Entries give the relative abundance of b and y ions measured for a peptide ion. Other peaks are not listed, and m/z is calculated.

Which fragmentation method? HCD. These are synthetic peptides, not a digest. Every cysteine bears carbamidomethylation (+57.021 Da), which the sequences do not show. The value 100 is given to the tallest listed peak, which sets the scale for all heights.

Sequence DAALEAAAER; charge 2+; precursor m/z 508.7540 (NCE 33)
[175.1190,15] y1
[187.0713,86] b2
[258.1085,83] b3
[304.1616,5] y2
[371.1925,8] b4
[375.1987,12] y3
[380.2034,2] y7++
[446.2358,25] y4
[500.2351,4] b5
[517.2729,69] y5
[646.3155,100] y6
[759.3995,47] y7
[830.4366,21] y8

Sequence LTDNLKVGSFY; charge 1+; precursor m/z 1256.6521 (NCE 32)
[215.1390,11] b2
[329.1496,3] y2
[330.1660,10] b3
[444.2089,100] b4
[557.2930,88] b5
[685.3879,23] b6
[700.3665,61] y6
[784.4564,98] b7
[813.4505,8] y7
[841.4778,26] b8
[927.4935,7] y8
[928.5098,9] b9
[1042.5204,3] y9
[1075.5782,8] b10

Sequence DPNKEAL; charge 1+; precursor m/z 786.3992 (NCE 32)
[213.0870,36] b2
[327.1299,25] b3
[455.2249,56] b4
[460.2766,61] y4
[584.2675,99] b5
[655.3046,61] b6
[671.3723,100] y6